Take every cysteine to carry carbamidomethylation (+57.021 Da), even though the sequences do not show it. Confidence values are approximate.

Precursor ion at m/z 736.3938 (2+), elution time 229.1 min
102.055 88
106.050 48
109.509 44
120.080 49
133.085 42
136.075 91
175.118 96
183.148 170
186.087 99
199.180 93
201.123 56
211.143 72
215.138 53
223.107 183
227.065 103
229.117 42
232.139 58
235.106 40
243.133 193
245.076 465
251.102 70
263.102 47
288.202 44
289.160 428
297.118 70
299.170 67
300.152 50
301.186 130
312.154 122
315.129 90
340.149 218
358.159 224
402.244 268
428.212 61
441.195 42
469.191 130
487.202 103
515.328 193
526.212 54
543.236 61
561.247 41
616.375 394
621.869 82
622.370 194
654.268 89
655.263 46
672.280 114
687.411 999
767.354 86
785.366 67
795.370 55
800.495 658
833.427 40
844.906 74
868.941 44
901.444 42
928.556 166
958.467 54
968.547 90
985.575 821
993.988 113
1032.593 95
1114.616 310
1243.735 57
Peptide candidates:
1. Q[Deamidated]DLEGQIATLLGGR (confident)
PTMs: deamidation on Q1 | Share of listed intensity explained: 75% | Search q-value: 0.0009 | Neutral mass: 1470.773 Da | Residues whose order the peaks leave open: Q1-D2
Assignments:
102.06 → a1
175.12 → y1
186.09 → GQ internal
201.12 → DL-CO internal
215.14 → TL internal
227.07 → b2-H2O
229.12 → DL internal
232.14 → y2
243.13 → LE internal
245.08 → b2
289.16 → y3
297.12 → EGQ-H2O internal
299.17 → GQI internal
300.15 → LEG internal
315.13 → EGQ internal
340.15 → b3-H2O
358.16 → b3
402.24 → y4
428.21 → LEGQ internal
469.19 → b4-H2O
487.20 → b4
515.33 → y5
526.21 → b5-H2O
616.38 → y6
654.27 → b6-H2O
672.28 → b6
687.41 → y7
767.35 → b7-H2O
785.37 → b7
800.50 → y8
928.56 → y9
968.55 → y10-NH3
985.58 → y10
1114.62 → y11

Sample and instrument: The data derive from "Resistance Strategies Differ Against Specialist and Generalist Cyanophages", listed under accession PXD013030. Protease: trypsin. Acquisition details: instrument Q Exactive, fragmentation HCD.